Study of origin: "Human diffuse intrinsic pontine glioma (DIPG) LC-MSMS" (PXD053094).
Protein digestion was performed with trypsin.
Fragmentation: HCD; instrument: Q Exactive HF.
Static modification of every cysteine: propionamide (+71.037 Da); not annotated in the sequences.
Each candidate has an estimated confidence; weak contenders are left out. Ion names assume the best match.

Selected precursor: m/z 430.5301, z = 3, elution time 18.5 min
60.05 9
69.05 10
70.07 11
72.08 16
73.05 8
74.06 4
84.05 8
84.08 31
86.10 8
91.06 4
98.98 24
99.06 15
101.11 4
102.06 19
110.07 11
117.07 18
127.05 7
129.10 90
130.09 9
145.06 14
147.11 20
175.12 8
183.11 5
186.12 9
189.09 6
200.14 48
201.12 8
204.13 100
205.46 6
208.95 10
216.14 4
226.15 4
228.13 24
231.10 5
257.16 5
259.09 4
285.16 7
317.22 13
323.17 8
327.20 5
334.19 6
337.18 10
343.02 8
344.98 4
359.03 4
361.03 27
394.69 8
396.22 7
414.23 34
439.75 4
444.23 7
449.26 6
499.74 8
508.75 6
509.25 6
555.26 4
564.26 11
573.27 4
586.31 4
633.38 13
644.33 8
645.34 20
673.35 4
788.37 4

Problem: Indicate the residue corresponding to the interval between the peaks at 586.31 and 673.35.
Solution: The observed gap, 87.04, agrees with the residue mass of serine (S), 87.03.

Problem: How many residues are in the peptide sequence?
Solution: It has 11 residues.

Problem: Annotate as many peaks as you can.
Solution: imm S at 60.05, imm V at 72.08, y1++ at 74.06, imm E-H2O at 84.05, imm K-NH3 at 84.08, imm K at 101.11, imm E at 102.06, imm H at 110.07, a2 at 117.07, b2-H2O at 127.05, y1-H2O at 129.10, y1-NH3 at 130.09, b2 at 145.06, y1 at 147.11, y5++ at 337.18, y6++ at 394.69, y7++ at 444.23, y3 at 449.26, y8-H2O++ at 499.74, y8++ at 508.75, y8++ isotope at 509.25, y9-H2O++ at 564.26, y9++ at 573.27, y4 at 586.31, y5 at 673.35, y6 at 788.37

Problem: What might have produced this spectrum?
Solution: GSEEVDSHCKK
Est. probability: 99%

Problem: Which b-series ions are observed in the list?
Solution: b2.

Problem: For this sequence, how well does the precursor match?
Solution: Compared with the calculated m/z (430.5312), the error amounts to -2.6 ppm.

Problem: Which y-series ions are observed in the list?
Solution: y1, y3, y4, y5, y6, y7, y8 and y9.